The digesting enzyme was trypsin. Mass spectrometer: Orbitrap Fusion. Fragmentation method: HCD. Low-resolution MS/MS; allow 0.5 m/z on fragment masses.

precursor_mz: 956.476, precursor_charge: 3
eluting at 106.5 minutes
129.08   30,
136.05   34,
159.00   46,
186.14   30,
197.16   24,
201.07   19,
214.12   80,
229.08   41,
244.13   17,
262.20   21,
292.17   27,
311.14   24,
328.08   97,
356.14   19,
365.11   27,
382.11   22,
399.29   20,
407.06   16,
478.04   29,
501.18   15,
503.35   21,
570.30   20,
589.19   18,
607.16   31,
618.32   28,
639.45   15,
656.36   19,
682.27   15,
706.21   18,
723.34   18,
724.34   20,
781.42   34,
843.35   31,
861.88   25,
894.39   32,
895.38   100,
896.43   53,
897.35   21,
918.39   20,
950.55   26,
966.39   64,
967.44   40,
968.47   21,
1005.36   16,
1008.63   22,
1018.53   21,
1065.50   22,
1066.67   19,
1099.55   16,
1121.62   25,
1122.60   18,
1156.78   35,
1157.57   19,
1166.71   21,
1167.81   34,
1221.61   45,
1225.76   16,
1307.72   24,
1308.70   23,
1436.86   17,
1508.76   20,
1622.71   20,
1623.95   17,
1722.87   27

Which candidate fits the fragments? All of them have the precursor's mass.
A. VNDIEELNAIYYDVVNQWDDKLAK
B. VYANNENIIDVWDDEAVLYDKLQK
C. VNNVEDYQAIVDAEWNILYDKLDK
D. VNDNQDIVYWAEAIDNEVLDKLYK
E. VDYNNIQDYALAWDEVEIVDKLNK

Option C, VNNVEDYQAIVDAEWNILYDKLDK. b and y ions with a match: 1 for A, 5 for B, 15 for C, 2 for D and 0 for E.

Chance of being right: 0.99
Labelled peaks: b3 at 328.08, b2 at 214.12, imm(W) at 159.00, y19^2 at 1156.78, imm(Y) at 136.05, y6 at 781.42, y7 at 894.39, y1-18 at 129.08, a2 at 186.14, y5 at 618.32, parent-18^3 at 950.55, y9 at 1121.62, y14^2 at 861.88, b3-17 at 311.14, y10 at 1307.72, b2-17 at 197.16, y10 iso1 at 1308.70, y17-18^2 at 1008.63, y4 at 503.35, y2 at 262.20, y13 at 1622.71, y15^2 at 918.39, y9 iso1 at 1122.60, y11 at 1436.86, y2-18 at 244.13, y18^2 at 1099.55